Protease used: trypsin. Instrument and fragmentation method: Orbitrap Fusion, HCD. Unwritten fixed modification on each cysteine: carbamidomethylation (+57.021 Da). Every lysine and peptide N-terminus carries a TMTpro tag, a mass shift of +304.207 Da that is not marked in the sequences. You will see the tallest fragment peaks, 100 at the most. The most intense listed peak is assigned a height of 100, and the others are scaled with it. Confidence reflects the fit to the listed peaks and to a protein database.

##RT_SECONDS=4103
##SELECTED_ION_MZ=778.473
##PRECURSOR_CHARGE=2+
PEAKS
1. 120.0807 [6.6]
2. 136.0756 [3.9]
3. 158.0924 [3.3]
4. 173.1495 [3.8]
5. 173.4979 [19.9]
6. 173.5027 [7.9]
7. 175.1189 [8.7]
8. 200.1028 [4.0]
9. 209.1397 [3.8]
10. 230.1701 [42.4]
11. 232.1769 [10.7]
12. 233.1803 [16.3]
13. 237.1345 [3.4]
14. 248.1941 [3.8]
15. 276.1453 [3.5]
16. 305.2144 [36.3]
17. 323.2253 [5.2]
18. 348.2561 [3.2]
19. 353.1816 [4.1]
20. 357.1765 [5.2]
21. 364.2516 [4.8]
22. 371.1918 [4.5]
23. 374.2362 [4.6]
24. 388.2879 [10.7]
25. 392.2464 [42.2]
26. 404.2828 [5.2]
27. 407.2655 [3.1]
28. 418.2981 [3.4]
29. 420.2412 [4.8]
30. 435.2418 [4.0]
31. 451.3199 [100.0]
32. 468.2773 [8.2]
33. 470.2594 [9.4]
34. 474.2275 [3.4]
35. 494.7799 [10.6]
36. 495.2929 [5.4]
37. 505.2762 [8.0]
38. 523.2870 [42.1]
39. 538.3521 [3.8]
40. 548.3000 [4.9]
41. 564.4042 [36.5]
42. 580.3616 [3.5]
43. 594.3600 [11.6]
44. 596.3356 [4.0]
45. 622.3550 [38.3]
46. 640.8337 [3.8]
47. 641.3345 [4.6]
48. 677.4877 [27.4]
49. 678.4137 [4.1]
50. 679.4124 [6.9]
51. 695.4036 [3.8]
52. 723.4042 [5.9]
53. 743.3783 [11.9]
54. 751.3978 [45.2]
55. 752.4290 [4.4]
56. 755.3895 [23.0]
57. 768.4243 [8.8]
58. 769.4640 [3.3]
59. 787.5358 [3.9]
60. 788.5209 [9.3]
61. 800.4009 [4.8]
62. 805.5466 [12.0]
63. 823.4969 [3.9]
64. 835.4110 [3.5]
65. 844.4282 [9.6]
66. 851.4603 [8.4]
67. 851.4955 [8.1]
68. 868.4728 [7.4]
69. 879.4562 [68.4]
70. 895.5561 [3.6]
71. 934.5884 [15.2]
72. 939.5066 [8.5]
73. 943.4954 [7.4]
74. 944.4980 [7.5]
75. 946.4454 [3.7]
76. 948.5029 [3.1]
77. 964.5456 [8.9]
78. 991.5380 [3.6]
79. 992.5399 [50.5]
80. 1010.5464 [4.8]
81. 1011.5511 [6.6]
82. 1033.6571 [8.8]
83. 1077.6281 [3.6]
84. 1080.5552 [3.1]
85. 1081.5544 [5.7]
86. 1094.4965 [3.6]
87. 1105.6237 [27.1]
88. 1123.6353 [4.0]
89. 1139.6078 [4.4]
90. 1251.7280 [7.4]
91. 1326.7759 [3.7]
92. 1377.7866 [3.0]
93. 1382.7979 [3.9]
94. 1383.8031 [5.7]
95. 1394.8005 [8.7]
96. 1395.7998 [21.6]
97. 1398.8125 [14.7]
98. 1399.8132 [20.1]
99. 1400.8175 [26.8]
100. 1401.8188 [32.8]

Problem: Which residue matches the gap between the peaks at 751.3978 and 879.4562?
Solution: They sit 128.0584 apart, and that matches glutamine (Q) (residue mass 128.0586).

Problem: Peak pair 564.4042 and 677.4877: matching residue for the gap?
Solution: The difference is 113.0835, which corresponds to leucine or isoleucine (L/I), residue mass 113.0841.

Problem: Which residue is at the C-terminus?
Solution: K, that is, lysine.

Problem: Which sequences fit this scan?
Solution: SMVEQLIK [firm, 99%]

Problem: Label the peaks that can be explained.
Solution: 451.3199 y1 | 879.4562 b5 | 992.5399 b6 | 751.3978 b4 | 392.2464 b1 | 523.2870 b2 | 622.3550 b3 | 564.4042 y2 | 305.2144 cleaved tag | 677.4877 y3 | 1105.6237 b7 | 934.5884 y5 | 805.5466 y4 | 594.3600 a3 | 470.2594 int. VEQL | 788.5209 y4-NH3 | 964.5456 a6 | 1033.6571 y6 | 851.4603 a5 | 505.2762 b2-H2O | 723.4042 a4 | 495.2929 a2 | 357.1765 int. VEQ | 364.2516 a1 | 371.1918 int. EQL | 353.1816 int. EQL-H2O | 787.5358 y4-H2O | 1077.6281 a7 | 769.4640 p-H2O²⁺

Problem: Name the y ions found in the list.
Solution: y1, y2, y3, y4, y5 and y6.

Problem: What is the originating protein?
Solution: Ecm29 proteasome adaptor and scaffold (Ecpas, A0A8I6A123), residues 770 to 777 (shared; other genes: 1).

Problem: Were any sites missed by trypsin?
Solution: Count: 0.